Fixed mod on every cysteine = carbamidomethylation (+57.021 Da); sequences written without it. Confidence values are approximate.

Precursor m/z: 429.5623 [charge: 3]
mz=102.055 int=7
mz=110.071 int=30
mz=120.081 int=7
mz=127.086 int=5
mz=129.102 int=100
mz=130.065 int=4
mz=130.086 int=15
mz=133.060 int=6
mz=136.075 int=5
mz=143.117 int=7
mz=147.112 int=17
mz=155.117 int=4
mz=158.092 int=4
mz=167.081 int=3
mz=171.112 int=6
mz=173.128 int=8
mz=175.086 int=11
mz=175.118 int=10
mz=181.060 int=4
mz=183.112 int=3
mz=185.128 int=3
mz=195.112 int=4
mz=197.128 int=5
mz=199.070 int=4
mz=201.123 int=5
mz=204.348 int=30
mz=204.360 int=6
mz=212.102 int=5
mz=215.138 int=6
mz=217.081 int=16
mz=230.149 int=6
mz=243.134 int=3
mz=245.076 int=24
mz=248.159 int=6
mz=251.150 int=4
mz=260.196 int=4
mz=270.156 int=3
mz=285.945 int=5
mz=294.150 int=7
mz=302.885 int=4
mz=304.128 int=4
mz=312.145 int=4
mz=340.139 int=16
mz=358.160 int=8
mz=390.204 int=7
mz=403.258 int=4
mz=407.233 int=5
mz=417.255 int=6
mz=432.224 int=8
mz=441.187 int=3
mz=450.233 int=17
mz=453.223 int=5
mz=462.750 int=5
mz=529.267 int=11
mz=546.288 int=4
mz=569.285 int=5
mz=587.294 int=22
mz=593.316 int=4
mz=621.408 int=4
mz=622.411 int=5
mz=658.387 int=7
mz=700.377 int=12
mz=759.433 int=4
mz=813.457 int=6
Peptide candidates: {"TKDELLHW[+15.9949]TK": 0.90}
Modifications: oxidation on W8
Calculated monoisotopic mass: 1285.6667 Da
Error: -1.2 ppm
Matched intensity: 44%
Backbone bonds with an ion: 6 of 9
Source protein: Titin (Ttn, A2ASS6)
Protein positions: 2040-2049
Protein's organism: Mus musculus
Observed mass: 1285.665 Da
Assigned peaks: 102.055 (E immonium), 110.071 (H immonium), 129.102 (y1-H2O), 130.086 (y1-NH3), 147.112 (y1), 230.149 (b2), 248.159 (y2), 358.160 (internal-DEL), 407.233 (y6++), 432.224 (y3-H2O), 441.187 (internal-HW[+15.9949]T), 450.233 (y3), 453.223 (internal-LHW[+15.9949]), 462.750 (y7-H2O++), 529.267 (y8++), 569.285 (b5-H2O), 593.316 (y9++), 813.457 (y6)

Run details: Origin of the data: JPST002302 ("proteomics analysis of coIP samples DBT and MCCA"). This sample is of Mus musculus origin. Experimental condition: treatment: anti-MCCA antibody pull-down. The protease used was trypsin. Fragment spectra were generated by HCD and measured on Q Exactive.